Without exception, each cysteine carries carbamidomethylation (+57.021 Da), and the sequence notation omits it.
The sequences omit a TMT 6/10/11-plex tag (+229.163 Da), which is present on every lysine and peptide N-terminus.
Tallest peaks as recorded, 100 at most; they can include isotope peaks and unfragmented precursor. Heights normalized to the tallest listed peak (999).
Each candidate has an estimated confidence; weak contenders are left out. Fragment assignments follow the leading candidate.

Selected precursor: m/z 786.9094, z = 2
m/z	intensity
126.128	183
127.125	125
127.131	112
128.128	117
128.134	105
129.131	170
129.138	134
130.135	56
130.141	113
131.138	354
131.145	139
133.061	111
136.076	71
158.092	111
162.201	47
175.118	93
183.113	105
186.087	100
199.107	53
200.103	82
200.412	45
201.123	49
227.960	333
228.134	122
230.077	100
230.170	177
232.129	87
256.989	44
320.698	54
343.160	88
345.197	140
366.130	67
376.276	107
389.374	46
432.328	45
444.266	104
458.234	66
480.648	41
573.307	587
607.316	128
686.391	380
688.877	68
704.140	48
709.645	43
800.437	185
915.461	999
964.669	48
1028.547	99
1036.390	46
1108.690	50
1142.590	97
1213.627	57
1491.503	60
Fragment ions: 915.461 -> b(6)+; 573.307 -> b(3)+; 686.391 -> b(4)+; 131.138 -> reporter ion; 800.437 -> b(5)+; 126.128 -> reporter ion; 230.170 -> whole tag; 129.131 -> reporter ion; 345.197 -> b(1)+; 131.145 -> reporter ion; 129.138 -> reporter ion; 127.125 -> reporter ion; 228.134 -> int IN; 128.128 -> reporter ion; 130.141 -> reporter ion; 127.131 -> reporter ion; 133.061 -> y(1)+; 158.092 -> int NA-CO; 128.134 -> reporter ion; 444.266 -> b(2)+; 186.087 -> int NA; 230.077 -> int ND; 1028.547 -> b(7)+; 1142.590 -> b(8)+; 343.160 -> y(3)-NH3+; 232.129 -> y(2)+; 200.103 -> int AQ; 1213.627 -> b(9)+; 130.135 -> reporter ion
Leading candidate: DVEINDLNAQVN
Confidence: 0.99
Chemical formula: C63[13C]4H110N17[15N]O25; Error: +3.1 ppm; Explained intensity: 75%; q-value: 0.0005; Cleavage: one end was not made by the enzyme; Residues whose order the peaks leave open: none

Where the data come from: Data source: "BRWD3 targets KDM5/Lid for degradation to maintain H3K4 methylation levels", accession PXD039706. The origin of the sample is Drosophila melanogaster. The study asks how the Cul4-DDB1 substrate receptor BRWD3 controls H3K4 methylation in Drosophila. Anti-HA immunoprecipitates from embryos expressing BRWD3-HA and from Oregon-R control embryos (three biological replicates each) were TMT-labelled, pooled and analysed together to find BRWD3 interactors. The sample: material: embryos; time: 18-24 h after egg laying; extract: anti-HA immunoprecipitation; mixed conditions: BRWD3-HA IP and Oregon-R control IP, 3 replicates each. Protease for the digest: trypsin. Fragmentation was carried out by HCD, with Orbitrap Fusion as the instrument.